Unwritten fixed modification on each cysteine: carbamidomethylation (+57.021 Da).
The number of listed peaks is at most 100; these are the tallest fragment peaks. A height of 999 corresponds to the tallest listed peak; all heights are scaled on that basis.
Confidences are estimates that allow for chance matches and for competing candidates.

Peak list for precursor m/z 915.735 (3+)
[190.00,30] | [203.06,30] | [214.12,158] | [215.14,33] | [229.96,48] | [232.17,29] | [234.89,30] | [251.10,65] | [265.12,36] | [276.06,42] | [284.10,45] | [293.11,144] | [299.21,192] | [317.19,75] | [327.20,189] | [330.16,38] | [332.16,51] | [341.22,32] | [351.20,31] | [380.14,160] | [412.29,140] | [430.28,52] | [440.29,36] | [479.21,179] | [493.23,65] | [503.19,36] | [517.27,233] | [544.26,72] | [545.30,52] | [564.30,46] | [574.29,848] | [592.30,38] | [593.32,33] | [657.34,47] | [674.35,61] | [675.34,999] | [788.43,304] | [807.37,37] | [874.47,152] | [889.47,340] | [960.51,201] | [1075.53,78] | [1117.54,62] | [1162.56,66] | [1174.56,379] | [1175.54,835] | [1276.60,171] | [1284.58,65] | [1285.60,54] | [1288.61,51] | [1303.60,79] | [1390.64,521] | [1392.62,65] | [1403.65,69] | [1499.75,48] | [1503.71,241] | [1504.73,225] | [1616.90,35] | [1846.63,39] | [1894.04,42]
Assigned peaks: internal TL 215.14 | internal SY 251.10 | internal YE-CO 265.12 | internal DC 276.06 | internal YE 293.11 | b3-H2O 332.16 | internal SYE 380.14 | b4 479.21 | internal SYEI 493.23 | internal WNSD 503.19 | y5 517.27 | y6 574.29 | y7 675.34 | y8 788.43 | y9 889.47 | y10 960.51 | y11 1075.53 | y12 1162.56 | y13 1276.60
Candidates: {"VSYEIDCEEGTWNSDATLTGPTGSR": "strong"}
Modified residues: only the fixed ones
Matched intensity: 47%
Backbone bonds with an ion: 10 of 24
Observed mass: 2744.183 Da
Order taken from the database: V1-E4, I5-W12, P21-R25

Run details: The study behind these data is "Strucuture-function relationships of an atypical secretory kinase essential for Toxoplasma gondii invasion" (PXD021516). Sample from Toxoplasma gondii GT1. Proteins were proteolysed with trypsin. MS instrument: Q Exactive Plus.